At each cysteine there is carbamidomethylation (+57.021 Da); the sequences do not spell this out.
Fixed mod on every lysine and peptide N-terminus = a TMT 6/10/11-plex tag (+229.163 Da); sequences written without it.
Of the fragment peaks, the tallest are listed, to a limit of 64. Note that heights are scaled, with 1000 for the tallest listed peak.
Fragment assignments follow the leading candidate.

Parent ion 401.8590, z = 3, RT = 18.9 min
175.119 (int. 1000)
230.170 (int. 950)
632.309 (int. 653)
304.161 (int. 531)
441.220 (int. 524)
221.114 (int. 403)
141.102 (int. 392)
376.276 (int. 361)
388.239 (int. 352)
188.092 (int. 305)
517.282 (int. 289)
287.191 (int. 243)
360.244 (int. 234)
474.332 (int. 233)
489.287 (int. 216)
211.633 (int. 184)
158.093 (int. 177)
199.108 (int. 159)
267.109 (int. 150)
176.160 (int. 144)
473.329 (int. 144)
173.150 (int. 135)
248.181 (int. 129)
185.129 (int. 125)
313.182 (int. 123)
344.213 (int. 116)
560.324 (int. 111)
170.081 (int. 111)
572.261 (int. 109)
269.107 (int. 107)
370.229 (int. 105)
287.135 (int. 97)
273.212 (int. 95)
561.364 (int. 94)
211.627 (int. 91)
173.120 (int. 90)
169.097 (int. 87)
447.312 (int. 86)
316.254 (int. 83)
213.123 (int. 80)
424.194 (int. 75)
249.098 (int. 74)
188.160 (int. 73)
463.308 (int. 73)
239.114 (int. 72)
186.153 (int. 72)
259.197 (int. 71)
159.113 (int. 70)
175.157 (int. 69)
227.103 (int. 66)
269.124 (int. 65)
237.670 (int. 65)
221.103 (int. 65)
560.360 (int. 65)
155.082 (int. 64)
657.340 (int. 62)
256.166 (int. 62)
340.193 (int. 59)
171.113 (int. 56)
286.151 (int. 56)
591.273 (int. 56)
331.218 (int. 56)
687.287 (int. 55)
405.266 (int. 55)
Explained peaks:
y(1)-NH3+: 158.093
y(1)+: 175.119
y(3)++: 221.114
whole tag: 230.170
int. HE-CO: 239.114
int. HE-H2O: 249.098
a(1)+: 259.197
int. HE: 267.109
int. MH: 269.107
y(2)-H2O+: 286.151
y(2)-NH3+: 287.135
b(1)+: 287.191
y(2)+: 304.161
a(2)+: 360.244
b(2)-H2O+: 370.229
b(2)+: 388.239
y(3)-NH3+: 424.194
y(3)+: 441.220
a(3)+: 489.287
b(3)+: 517.282
y(4)+: 572.261
b(4)+: 632.309
y(5)+: 687.287
Top hit: GTEDMHER
Probability correct: 99%
Mods: only the fixed ones | Chemical formula: C45[13C]4H79N14[15N]O18S | Theoretical neutral mass: 1202.5553 Da | Precursor mass error: -0.1 ppm | Protein match: Solute carrier organic anion transporter family member 2B1 (Slco2b1, Q8BXB6) | Observed mass: 1202.555 Da | Residues the ladder does not order: none

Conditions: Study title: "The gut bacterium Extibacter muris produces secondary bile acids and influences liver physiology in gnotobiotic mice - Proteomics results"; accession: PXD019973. The origin of the sample is Mus musculus. Sample conditions: material: liver. Enzyme: trypsin. The mass spectrometer was Q Exactive HF.